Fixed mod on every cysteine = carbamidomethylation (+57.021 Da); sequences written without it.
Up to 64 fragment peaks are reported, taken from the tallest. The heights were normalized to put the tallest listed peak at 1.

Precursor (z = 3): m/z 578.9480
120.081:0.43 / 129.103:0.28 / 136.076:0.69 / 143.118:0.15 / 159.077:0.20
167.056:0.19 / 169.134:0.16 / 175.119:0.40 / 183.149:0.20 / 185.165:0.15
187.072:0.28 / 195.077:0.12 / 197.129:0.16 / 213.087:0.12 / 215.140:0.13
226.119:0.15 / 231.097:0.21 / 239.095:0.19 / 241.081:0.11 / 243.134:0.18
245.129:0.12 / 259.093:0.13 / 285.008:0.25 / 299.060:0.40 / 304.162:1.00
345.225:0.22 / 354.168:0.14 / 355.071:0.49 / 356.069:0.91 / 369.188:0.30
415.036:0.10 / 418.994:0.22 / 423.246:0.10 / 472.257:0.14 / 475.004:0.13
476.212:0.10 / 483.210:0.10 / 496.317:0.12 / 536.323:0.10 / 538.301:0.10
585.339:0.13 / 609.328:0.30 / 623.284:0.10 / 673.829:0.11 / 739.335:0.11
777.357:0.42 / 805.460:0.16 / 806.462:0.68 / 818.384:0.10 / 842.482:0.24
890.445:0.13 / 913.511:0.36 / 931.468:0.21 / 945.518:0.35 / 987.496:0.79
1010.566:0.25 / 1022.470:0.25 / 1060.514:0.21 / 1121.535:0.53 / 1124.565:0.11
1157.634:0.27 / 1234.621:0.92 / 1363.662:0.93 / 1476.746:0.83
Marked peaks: y1 175.119 | y2 304.162 | y4 476.212 | y5 623.284 | y8 1022.470 | y9 1121.535 | y10 1234.621 | y11 1363.662 | y12 1476.746 | b2 259.093 | b2-H2O 241.081 | b3-H2O 354.168 | b4-H2O 483.210 | a2 231.097 | imm. F 120.081
Match: EELELVRDQFGDER - confident
Mods: none | Elemental formula: C73H115N21O28 | Calculated mass: 1733.8220 Da | Backbone bonds with an ion: 9 of 13 | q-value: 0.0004 | Measured neutral mass: 1733.822 Da

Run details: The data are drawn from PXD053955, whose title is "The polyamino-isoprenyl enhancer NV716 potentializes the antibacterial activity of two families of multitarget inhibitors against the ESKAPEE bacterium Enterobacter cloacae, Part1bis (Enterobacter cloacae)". The material is from Enterobacter cloacae. For digestion, trypsin was used. Instrument of acquisition: Q Exactive Plus. Charge deconvolution was applied to those fragments whose charge was readable.